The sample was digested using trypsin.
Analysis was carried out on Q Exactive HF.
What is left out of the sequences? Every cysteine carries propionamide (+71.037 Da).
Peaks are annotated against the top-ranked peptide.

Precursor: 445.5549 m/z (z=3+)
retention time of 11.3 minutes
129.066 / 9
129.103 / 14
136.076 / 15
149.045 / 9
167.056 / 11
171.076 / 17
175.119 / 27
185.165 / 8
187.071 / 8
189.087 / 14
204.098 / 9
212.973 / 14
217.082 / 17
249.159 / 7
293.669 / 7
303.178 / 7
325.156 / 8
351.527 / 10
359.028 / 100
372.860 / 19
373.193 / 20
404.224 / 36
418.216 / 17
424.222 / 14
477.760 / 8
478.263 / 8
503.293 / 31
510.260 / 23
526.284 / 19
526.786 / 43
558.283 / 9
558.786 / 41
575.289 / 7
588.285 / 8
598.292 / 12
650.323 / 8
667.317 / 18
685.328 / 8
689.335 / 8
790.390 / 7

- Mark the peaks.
  404.224 -> y3; 503.293 -> y4; 175.119 -> y1; 667.317 -> b7-H2O; 424.222 -> parent-CH4SO 3+; 598.292 -> b6; 685.328 -> b7; 650.323 -> y5; 303.178 -> y2

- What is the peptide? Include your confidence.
  TRAPDGSM[+15.9949]VTQR - very high

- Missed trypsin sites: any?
  Yes, 1; the enzyme did not cut after R2.

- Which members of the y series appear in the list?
  y1, y2, y3, y4 and y5.

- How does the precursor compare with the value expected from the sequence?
  Against the calculated m/z of 445.5542, the error is +1.5 ppm.

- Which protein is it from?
  Pyridoxal kinase (PDXK, Q0II59), residues 207 to 218.